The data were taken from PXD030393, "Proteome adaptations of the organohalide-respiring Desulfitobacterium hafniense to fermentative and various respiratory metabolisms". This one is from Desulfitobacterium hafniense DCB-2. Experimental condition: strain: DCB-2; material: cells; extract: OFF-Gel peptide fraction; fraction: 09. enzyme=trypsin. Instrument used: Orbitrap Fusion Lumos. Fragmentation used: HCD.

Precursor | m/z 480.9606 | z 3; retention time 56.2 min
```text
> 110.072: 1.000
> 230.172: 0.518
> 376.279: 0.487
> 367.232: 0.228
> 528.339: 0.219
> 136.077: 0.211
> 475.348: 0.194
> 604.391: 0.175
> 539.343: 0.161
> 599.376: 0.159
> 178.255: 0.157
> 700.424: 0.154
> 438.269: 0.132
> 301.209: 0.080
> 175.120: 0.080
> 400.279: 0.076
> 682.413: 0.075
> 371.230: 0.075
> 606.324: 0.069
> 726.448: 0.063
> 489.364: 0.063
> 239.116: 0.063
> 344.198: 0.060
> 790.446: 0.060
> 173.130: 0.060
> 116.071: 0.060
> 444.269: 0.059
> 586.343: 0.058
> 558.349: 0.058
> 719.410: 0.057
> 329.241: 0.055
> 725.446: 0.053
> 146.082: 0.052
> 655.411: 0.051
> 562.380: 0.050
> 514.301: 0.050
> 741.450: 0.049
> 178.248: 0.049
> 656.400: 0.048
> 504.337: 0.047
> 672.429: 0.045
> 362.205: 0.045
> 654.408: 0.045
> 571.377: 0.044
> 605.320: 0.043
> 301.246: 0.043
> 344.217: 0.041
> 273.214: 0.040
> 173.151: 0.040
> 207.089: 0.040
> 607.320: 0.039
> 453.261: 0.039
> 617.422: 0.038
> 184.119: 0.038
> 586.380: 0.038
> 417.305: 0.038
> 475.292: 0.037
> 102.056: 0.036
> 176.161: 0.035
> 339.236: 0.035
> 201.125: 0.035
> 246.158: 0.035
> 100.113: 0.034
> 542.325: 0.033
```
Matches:
1) (tmt)-AVQATHEVK(tmt) (secure)
PTMs: a TMT 6/10/11-plex tag on the N-terminus and a TMT 6/10/11-plex tag on K9 | Precursor error: +6.8 ppm | Intensity explained: 56% | Bonds covered: 8 of 8 | Protein: Orotidine 5'-phosphate decarboxylase (pyrF, B8FT07) | Location: 107-115
Fragment annotation: 102.06 is imm E; 110.07 is imm H; 230.17 is whole tag; 239.12 is int(TH); 273.21 is a1; 301.21 is b1; 371.23 is y4 2+; 376.28 is y1; 400.28 is b2; 475.35 is y2; 528.34 is b3; 571.38 is a4; 586.38 is y3-H2O; 599.38 is b4; 604.39 is y3; 672.43 is a5; 682.41 is b5-H2O; 700.42 is b5; 741.45 is y4